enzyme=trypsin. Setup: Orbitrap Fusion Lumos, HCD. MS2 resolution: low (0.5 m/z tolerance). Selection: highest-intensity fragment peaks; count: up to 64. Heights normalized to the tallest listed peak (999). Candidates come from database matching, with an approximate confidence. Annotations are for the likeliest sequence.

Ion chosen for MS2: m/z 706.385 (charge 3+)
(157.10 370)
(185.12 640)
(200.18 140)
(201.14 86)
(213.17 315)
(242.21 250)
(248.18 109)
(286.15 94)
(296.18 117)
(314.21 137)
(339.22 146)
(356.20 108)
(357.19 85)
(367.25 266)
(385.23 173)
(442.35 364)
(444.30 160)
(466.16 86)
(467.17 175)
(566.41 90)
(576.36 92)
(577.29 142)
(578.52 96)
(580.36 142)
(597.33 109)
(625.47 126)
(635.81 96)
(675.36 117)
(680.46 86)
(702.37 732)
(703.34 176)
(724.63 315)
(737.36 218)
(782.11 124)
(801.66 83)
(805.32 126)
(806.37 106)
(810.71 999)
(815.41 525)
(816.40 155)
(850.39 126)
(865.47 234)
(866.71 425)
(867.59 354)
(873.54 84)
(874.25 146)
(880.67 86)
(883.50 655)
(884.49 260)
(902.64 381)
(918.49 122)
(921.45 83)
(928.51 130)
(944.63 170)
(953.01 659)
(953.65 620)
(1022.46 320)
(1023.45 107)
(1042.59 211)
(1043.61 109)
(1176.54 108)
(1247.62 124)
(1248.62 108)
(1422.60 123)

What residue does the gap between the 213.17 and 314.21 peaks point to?
The spacing comes out at 101.04. That corresponds to threonine (T), residue mass 101.05.

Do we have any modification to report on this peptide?
Nope.

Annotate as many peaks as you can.
mz,ion
444.30,y3 +RLR
883.50,y8
442.35,y8(2+)
625.47,y11(2+) +NHD
724.63,y13(2+) +VV
782.11,y14(2+) +D
810.71,y15(2+) +G
866.71,y16(2+) +I
902.64,y17(2+) +A
953.01,y18(2+) +T
635.81,y18(3+)
213.17,b2 +LV
314.21,b3 +T
385.23,b4 +A
702.37,b14(2+)
157.10,y1-18
865.47,y8-18
296.18,b3-18
367.25,b4-18
185.12,a2
286.15,a3
884.49,y8 M+1

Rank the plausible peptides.
1. LVTAIGDVVNHDPAVGDRLR	almost certain

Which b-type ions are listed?
b2, b3, b4 and b14.